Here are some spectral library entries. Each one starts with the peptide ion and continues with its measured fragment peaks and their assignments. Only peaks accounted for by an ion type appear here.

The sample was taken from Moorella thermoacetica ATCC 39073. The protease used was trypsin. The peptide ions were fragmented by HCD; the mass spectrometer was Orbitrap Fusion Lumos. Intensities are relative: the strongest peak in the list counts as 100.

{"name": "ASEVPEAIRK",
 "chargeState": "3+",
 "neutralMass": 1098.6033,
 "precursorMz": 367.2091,
 "mzs": [129.103, 130.087, 131.082, 147.113, 159.077, 357.219, 487.336, 616.379, 713.432],
 "intensities": [50, 28, 18, 42, 15, 68, 50, 55, 100],
 "annotation": ["y1-H2O", "y1-NH3", "a2", "y1", "b2", "y6^2", "y4", "y5", "y6"]}
Confidence in the match: 98%

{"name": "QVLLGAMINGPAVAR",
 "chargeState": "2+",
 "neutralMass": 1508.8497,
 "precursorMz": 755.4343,
 "mzs": [175.119, 200.140, 210.124, 228.134, 242.150, 323.208, 324.191, 341.219, 355.234, 494.297, 565.339, 570.337, 684.382, 746.917, 797.459, 928.496, 999.542, 1056.562, 1169.654, 1282.735],
 "intensities": [28, 52, 21, 48, 17, 24, 13, 45, 14, 14, 11, 100, 18, 11, 15, 18, 12, 50, 27, 19],
 "annotation": ["y1", "a2", "b2-H2O", "b2", "internal-LGA", "b3-H2O", "b3-NH3", "b3", "internal-LLGA", "b5-NH3", "b6-NH3", "y6", "y7", "parent-NH3^2", "y8", "y9", "y10", "y11", "y12", "y13"]}
Confidence in the match: 99%

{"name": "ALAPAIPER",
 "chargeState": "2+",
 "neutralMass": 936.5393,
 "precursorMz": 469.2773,
 "mzs": [141.103, 157.134, 169.097, 175.119, 183.150, 185.129, 211.144, 240.135, 256.166, 282.182, 325.225, 341.698, 353.219, 377.217, 384.188, 401.215, 514.299, 585.337, 682.389, 753.427],
 "intensities": [14, 41, 27, 15, 4, 44, 3, 6, 6, 9, 3, 60, 3, 4, 12, 50, 24, 42, 100, 30],
 "annotation": ["internal-AP-CO", "a2", "internal-AP", "y1", "internal-IP-CO", "b2", "internal-IP", "internal-APA", "b3", "internal-LAP", "a4", "y6^2", "b4", "y7^2", "y3-NH3", "y3", "y4", "y5", "y6", "y7"]}
Confidence in the match: 99%

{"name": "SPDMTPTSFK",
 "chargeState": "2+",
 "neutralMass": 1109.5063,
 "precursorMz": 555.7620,
 "mzs": [120.081, 129.103, 130.087, 147.113, 157.097, 185.092, 294.181, 300.119, 381.214, 454.718, 579.314, 680.363, 811.404, 926.429],
 "intensities": [12, 38, 20, 36, 48, 31, 18, 41, 14, 12, 87, 48, 46, 100],
 "annotation": ["Imm-F", "y1-H2O", "y1-NH3", "y1", "a2", "b2", "y2", "b3", "y3", "y8-H2O^2", "y5", "y6", "y7", "y8"]}
Confidence in the match: 99%